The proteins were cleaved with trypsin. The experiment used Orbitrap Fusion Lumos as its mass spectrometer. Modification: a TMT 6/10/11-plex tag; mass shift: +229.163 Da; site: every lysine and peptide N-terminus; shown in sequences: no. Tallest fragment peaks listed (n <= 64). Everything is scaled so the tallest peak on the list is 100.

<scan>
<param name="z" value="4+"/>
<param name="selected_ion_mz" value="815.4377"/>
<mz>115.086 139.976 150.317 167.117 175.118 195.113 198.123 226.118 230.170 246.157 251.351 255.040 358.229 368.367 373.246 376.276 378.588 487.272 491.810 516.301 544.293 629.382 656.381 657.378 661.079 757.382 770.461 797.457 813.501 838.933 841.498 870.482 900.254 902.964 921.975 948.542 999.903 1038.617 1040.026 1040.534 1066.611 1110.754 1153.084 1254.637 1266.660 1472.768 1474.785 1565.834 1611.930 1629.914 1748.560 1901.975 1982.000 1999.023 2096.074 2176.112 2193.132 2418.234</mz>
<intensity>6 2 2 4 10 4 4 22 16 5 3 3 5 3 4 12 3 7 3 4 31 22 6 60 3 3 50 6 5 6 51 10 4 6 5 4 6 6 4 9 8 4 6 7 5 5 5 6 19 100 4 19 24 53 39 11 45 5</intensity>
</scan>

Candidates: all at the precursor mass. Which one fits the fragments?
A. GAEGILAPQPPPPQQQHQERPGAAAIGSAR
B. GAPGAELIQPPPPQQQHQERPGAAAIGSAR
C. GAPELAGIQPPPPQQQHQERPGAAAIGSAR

GAEGILAPQPPPPQQQHQERPGAAAIGSAR (A). Counting the matched b and y ions gives 17 for A, 11 for B and 11 for C.

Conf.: 99%
What each peak is: 167.117 PP-CO internal; 175.118 y1; 195.113 PP internal; 198.123 PQ-CO internal; 226.118 PQ internal; 230.170 whole tag; 246.157 y2; 358.229 b2; 487.272 b3; 516.301 a4; 544.293 b4; 629.382 a5; 657.378 b5; 770.461 b6; 813.501 a7; 838.933 y16²⁺; 841.498 b7; 870.482 y10; 902.964 y17²⁺; 1038.617 a9; 1040.026 y20-NH3²⁺; 1040.534 y20-NH3²⁺ 13C; 1066.611 b9; 1266.660 y13-NH3; 1901.975 y18; 1982.000 y19-NH3; 1999.023 y19; 2096.074 y20; 2176.112 y21-NH3; 2193.132 y21; 2418.234 y23